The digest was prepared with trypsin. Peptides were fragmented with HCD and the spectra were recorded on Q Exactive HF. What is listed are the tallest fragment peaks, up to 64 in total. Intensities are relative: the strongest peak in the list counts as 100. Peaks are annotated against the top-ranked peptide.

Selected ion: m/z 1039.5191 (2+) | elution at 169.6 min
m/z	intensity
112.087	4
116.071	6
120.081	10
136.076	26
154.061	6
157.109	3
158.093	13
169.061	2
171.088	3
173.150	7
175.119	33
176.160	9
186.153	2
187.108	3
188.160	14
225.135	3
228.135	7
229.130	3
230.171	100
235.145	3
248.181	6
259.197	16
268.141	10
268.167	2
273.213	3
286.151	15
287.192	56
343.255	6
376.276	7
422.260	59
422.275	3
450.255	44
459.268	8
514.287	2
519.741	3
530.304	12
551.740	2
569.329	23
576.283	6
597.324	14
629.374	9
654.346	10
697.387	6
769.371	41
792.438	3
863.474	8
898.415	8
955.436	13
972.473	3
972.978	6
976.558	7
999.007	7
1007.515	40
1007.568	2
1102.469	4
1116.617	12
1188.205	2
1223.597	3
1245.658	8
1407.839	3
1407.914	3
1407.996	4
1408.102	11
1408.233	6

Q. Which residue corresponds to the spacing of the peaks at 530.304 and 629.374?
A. The gap equals 99.070 and corresponds to valine (V), which has a residue mass of 99.068.

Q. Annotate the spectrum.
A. 175.119 is y1, 459.268 is y4, 530.304 is y5, 629.374 is y6, 792.438 is y7, 863.474 is y8, 976.558 is y9, 287.192 is b1, 450.255 is b2, 597.324 is b3, 654.346 is b4, 769.371 is b5, 898.415 is b6, 955.436 is b7, 1102.469 is b8, 157.109 is y1-H2O, 158.093 is y1-NH3, 286.151 is y2-NH3, 1116.617 is y11-CH4SO, 1245.658 is y12-CH4SO, 259.197 is a1, 422.260 is a2, 569.329 is a3, 1007.515 is prec-CH4SO 2+, 228.135 is VQ internal, 112.087 is imm R-NH3, 120.081 is imm F, 136.076 is imm Y, 230.171 is tag ion

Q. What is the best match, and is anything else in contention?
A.
1) (tmt)-GYFGDEGM(ox)LAYVAGVQR [near certain]

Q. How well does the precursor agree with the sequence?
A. Error in ppm: +4.6 (calculated m/z 1039.5144).

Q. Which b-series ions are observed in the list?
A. b1, b2, b3, b4, b5, b6, b7 and b8.